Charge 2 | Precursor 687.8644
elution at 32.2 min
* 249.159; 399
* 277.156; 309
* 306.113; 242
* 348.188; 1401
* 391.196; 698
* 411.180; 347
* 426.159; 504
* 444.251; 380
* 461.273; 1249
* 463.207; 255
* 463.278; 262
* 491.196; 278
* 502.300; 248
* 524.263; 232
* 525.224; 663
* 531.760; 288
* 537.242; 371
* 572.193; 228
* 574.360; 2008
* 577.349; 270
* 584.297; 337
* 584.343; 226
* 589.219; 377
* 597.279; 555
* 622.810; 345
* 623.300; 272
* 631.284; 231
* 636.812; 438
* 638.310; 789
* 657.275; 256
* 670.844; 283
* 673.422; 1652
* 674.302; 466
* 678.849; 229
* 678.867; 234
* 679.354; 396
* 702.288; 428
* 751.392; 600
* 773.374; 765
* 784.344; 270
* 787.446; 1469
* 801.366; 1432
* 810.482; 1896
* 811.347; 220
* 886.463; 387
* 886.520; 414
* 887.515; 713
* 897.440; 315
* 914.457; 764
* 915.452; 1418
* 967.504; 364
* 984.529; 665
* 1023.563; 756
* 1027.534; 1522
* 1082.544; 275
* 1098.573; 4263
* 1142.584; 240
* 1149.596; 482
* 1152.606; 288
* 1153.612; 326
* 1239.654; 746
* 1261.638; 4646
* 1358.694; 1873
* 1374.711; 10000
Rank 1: IYNC(pam)HVLLNSK, 99%
Modifications: propionamide on C4 | Theoretical neutral mass: 1373.7126 Da | Mass error: +1.2 ppm | Explained intensity: 52% | Bonds covered: 8 of 10 | Source protein: Deaminated glutathione amidase (NIT1, Q86X76)
Fragment assignments:
249.159: a2
277.156: b2
348.188: y3
391.196: b3
411.180: internal C(pam)HV
426.159: internal NC(pam)H
444.251: y4-17
461.273: y4
524.263: internal C(pam)HVL
525.224: internal NC(pam)HV
574.360: y5
589.219: internal YNC(pam)H
622.810: y10-17^2
673.422: y6
678.867: precursor-18^2
679.354: precursor-17^2
773.374: a6
784.344: b6-17
801.366: b6
810.482: y7
886.463: a7
897.440: b7-17
914.457: b7
967.504: y8-17
984.529: y8
1027.534: b8
1098.573: y9
1261.638: y10
Probably co-isolated: HSEHVWVEVVR (2+, m/z 688.86): y4 502.300, y6 787.446, y7 886.520, y10 1239.654

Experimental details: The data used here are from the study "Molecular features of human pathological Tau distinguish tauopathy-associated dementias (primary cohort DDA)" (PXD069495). The sample was prepared from Homo sapiens. Sample conditions: material: cerebral cortex; clinical group: chronic traumatic encephalopathy; extract: sarkosyl-insoluble fraction. Digestion protease: trypsin. The mass spectrometer used for acquisition was timsTOF Pro.